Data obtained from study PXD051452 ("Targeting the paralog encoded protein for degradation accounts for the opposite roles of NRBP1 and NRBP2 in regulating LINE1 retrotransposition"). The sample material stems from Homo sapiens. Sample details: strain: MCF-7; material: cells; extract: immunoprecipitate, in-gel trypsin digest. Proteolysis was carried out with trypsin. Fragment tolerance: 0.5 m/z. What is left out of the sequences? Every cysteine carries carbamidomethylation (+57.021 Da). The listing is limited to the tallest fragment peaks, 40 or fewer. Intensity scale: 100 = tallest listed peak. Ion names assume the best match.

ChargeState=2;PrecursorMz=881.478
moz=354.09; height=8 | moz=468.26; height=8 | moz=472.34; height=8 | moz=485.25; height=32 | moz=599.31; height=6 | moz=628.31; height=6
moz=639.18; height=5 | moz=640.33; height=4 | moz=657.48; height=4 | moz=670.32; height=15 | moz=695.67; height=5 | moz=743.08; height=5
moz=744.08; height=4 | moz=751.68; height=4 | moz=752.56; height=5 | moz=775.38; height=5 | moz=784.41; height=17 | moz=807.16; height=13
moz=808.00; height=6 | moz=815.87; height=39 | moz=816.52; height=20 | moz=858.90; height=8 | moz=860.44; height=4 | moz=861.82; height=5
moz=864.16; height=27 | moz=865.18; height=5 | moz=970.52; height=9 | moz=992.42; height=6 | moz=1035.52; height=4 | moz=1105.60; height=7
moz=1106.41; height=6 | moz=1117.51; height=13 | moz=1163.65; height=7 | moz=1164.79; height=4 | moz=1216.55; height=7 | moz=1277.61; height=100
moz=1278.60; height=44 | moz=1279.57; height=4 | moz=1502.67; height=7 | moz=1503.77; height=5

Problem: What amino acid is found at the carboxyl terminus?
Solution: L/I (leucine or isoleucine).

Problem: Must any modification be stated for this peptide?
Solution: No, nothing to report.

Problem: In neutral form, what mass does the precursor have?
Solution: 1760.941 Da, calculated as (m/z − 1.00728) × 2.

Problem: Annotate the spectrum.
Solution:
485.25	y4
599.31	y5
992.42	y8
1105.60	y9
657.48	b6
1035.52	b9
1163.65	b10
1277.61	b11
1502.67	b13
815.87	b14^2
468.26	y4-NH3
752.56	b7-H2O
1164.79	b10+i
1278.60	b11+i
1503.77	b13+i

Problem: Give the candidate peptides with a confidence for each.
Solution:
- TVTELILQHQNPQQL: 99%

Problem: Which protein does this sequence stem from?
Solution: Roquin-1 (RC3H1, Q5TC82), residues 165 to 179 (not unique: other genes encoding it, 1).